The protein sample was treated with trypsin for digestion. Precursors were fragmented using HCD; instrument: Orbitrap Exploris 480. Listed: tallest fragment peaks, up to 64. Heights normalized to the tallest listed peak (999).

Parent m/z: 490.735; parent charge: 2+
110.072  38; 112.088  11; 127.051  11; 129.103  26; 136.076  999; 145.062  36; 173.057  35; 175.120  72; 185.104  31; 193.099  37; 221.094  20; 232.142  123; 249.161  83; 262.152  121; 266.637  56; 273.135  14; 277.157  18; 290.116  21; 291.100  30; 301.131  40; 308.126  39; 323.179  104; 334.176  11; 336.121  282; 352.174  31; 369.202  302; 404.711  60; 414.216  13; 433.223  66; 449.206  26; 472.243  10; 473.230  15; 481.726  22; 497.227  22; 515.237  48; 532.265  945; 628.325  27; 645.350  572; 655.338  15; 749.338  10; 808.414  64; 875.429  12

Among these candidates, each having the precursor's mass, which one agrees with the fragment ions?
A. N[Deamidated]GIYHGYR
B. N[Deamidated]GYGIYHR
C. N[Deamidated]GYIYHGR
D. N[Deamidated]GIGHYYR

C, which is N[Deamidated]GYIYHGR.

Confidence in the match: very strong
Peaks accounted for:
y1 175.120
y2 232.142
y3 369.202
y4 532.265
y4^2 266.637
y5 645.350
y5^2 323.179
y6 808.414
y6^2 404.711
y7^2 433.223
b2 173.057
b3 336.121
b4 449.206
y3-17 352.174
y4-17 515.237
y5-17 628.325
a2 145.062
a3 308.126
parent-18^2 481.726
int. GY-28 193.099
int. GY 221.094
int. YI-28 249.161
int. YH-28 273.135
int. YI 277.157
int. YH 301.131
int. GYI 334.176
int. IYH 414.216
H immonium 110.072
R-17 immonium 112.088
Y immonium 136.076